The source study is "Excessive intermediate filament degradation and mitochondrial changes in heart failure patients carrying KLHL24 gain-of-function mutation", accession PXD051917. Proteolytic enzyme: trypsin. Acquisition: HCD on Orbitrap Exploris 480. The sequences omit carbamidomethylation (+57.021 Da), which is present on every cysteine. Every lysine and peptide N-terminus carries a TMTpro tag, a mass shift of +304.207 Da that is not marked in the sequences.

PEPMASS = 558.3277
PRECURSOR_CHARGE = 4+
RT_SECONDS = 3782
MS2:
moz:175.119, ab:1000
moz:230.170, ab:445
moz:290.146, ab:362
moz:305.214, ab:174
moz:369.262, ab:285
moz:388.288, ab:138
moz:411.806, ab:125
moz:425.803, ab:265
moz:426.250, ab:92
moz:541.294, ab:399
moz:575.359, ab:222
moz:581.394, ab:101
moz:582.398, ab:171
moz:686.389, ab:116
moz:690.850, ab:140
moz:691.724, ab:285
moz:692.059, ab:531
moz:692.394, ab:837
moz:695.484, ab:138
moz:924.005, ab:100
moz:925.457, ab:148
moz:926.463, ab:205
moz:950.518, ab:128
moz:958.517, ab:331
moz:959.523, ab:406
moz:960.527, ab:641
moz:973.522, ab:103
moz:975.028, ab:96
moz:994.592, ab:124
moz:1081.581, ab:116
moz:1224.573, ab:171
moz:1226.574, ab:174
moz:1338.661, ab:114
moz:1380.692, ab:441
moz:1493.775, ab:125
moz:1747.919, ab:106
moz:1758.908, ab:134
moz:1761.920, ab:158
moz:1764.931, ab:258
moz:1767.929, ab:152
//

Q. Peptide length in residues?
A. 11 residues long.

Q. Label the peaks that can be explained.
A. y1 = 175.12; y2 = 290.15; y4(2+) = 426.25; y6 = 1081.58; y6(2+) = 541.29; y9 = 1380.69; y9(2+) = 690.85; y10 = 1493.78; b1(2+) = 369.26; b2(2+) = 425.80; b5(2+) = 575.36; tag ion = 305.21

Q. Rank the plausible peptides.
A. KLPSDTEKEDR
Est. probability: 99%

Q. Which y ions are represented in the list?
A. y1, y2, y4, y6, y9 and y10.

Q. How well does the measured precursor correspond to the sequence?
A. Error +1.4 ppm vs. calculated m/z 558.3269.